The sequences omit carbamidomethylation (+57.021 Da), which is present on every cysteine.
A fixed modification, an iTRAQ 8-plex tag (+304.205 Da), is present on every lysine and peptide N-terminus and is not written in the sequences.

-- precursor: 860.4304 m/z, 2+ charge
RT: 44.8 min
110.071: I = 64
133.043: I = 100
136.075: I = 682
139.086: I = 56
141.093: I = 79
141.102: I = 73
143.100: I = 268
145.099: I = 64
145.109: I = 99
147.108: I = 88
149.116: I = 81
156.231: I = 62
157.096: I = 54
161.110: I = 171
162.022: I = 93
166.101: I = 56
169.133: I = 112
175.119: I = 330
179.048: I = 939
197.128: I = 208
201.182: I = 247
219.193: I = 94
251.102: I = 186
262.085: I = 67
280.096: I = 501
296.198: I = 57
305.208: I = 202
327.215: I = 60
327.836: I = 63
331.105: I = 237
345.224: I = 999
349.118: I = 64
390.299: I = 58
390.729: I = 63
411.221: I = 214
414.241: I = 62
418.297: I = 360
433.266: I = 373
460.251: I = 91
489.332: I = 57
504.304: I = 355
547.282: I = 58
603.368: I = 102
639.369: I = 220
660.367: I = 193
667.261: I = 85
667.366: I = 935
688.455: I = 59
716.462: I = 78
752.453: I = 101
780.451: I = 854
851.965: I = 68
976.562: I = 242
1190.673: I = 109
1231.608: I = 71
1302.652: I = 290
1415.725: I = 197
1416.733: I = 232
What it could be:
- QAYLPVVDYSTC: 99%
Chemical formula: C70[13C]7H118N17[15N]O24S; Calculated mass: 1718.8492 Da; Matched intensity: 54%; Precursor neutral mass: 1718.846 Da; Order not fixed by the main ion series: P5-V6, V7-D8, Y9-S10
Assigned peaks:
- y1, 179.05
- b3, 667.37
- b4, 780.45
- imm Y, 136.08
- y2, 280.10
- b1, 433.27
- b2, 504.30
- b6, 976.56
- a3, 639.37
- internal PVVD, 411.22
- internal PV, 197.13
- tag ion, 305.21
- internal YS, 251.10
- internal PV-CO, 169.13
- b8, 1190.67
- a4, 752.45
- imm C(cam), 133.04
- y2-H2O, 262.09
- y3-H2O, 349.12

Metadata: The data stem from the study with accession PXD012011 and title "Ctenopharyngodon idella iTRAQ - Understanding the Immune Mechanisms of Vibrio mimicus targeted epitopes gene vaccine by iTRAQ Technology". The sample derives from Ctenopharyngodon idella. Digestion of the proteins employed trypsin. These spectra were measured on Q Exactive.